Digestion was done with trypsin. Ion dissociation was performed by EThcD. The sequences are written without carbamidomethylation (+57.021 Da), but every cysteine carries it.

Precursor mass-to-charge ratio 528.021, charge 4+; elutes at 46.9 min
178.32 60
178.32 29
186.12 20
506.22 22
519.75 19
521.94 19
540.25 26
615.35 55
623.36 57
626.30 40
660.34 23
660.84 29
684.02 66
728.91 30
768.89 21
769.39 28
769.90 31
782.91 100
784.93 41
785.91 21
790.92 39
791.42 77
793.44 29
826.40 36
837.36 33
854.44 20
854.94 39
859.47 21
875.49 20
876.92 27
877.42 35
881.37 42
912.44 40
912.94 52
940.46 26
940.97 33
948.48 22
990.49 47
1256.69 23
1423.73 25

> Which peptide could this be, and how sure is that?
NVDGHDPEEIKTAIDTARK (prob. 99%)

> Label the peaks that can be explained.
875.49 y8; 623.36 y11(2+); 948.48 y17(2+); 859.47 z8; 615.35 z11(2+); 785.91 z14(2+); 854.44 z15(2+); 940.46 z17(2+); 660.34 z18(3+); 540.25 c5; 881.37 c8; 626.30 c11(2+); 768.89 c14(2+); 826.40 c15(2+); 876.92 c16(2+); 912.44 c17(2+); 990.49 c18(2+); 186.12 a2; 769.39 c14(2+)+i; 854.94 z15(2+)+i; 877.42 c16(2+)+i; 912.94 c17(2+)+i; 940.97 z17(2+)+i

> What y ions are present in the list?
y8, y11 and y17.

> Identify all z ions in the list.
z8, z11, z14, z15, z17 and z18.

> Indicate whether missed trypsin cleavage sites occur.
Missed cleavages: 2; C-terminal to K11 and R18.

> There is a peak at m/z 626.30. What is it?
At m/z 626.30: c11(2+), corresponding to the first 11 residues (NVDGHDPEEIK), charge 2+.